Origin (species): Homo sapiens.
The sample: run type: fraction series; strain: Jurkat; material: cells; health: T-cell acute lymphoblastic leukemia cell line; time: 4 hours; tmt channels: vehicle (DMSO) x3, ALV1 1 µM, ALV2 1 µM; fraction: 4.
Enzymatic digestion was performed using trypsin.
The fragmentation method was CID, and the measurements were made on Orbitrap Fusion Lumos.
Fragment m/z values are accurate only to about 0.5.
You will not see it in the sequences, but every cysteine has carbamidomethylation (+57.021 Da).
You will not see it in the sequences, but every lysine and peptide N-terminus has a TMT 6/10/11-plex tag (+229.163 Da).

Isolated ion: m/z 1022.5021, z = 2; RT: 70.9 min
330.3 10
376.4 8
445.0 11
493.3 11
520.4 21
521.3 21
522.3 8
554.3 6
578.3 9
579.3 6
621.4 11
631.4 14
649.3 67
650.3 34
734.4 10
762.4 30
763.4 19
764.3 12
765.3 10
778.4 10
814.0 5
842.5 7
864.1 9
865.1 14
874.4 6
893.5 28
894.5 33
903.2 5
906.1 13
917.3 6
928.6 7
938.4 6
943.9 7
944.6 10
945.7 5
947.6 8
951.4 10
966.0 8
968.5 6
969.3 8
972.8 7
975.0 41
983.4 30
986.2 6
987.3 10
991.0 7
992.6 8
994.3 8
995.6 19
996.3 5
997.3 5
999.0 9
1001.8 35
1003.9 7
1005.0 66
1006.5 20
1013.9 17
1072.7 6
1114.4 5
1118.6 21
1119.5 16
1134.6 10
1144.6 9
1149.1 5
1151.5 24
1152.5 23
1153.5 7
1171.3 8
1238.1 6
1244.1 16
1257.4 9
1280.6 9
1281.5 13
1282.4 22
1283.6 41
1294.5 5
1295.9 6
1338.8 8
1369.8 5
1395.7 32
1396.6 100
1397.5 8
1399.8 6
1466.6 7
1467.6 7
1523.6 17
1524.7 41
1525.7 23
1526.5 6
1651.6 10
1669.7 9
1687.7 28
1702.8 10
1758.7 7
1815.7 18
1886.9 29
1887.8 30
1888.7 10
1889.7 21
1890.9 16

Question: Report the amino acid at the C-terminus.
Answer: K (lysine).

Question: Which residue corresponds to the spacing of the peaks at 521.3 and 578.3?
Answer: That is a gap of 57.0, so it matches glycine (G) (residue mass 57.0).

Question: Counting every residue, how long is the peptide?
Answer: It has 15 residues.

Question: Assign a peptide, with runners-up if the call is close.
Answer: GAYGAIMEEEDEGSK [0.99]

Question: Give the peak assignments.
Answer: 649.3 y4 or b5, 1524.7 b12, 1395.7 y10, 762.4 b6, 893.5 y6 or b7, 1151.5 y8, 1525.7 b12 13C, 1282.4 y9, 520.4 y3, 521.3 b3, 763.4 b6 13C, 1523.6 y12, 631.4 b5-H2O or y4-H2O, 621.4 a5, 493.3 a3, 734.4 a6, 330.3 a2, 578.3 b4, 1280.6 b10, 522.3 b3 13C, 376.4 y1, 1467.6 y11 13C, 1466.6 y11

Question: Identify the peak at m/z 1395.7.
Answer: At m/z 1395.7: y10, corresponding to the last 10 residues (IMEEEDEGSK), charge 1+.